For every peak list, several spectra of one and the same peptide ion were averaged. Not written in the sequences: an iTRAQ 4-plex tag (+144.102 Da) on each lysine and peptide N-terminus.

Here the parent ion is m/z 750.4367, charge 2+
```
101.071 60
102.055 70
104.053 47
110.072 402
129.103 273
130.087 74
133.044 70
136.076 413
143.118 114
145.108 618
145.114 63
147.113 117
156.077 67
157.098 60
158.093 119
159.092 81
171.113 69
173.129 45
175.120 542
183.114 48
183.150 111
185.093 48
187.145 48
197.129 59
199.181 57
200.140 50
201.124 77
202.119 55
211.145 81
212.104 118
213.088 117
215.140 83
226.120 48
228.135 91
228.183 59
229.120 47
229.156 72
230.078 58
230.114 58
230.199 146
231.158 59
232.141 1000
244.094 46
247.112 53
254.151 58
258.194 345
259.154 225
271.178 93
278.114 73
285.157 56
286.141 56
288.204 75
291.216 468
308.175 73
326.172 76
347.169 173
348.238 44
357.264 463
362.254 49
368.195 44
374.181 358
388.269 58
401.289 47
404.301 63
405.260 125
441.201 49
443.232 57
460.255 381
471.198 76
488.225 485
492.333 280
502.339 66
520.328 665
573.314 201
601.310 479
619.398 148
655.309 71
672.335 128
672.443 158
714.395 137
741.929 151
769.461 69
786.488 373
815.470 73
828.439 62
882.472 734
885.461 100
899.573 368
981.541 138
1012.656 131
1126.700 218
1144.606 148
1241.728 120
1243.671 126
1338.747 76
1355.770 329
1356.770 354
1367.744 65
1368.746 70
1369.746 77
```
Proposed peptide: NDNLINGLTLLR
Probability: 0.99
Modifications: only the fixed ones; Calculated mass: 1498.8589 Da; Cleavages seen: 11 of 11; Order not shown by the fragments: none
Peaks accounted for: 145.11 = intact tag; 158.09 = y_1-NH3; 175.12 = y_1; 231.16 = a_1; 259.15 = b_1; 271.18 = y_2-NH3; 285.16 = int(ING); 288.20 = y_2; 374.18 = b_2; 401.29 = y_3; 471.20 = b_3-NH3; 488.23 = b_3; 502.34 = y_4; 573.31 = a_4; 601.31 = b_4; 672.44 = y_6; 714.40 = b_5; 741.93 = prec-NH3^2+; 769.46 = y_7-NH3; 786.49 = y_7; 828.44 = b_6; 885.46 = b_7; 899.57 = y_8; 1012.66 = y_9; 1126.70 = y_10; 1241.73 = y_11

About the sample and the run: Biological source: Plasmodium falciparum. The spectra were recorded with HCD fragmentation.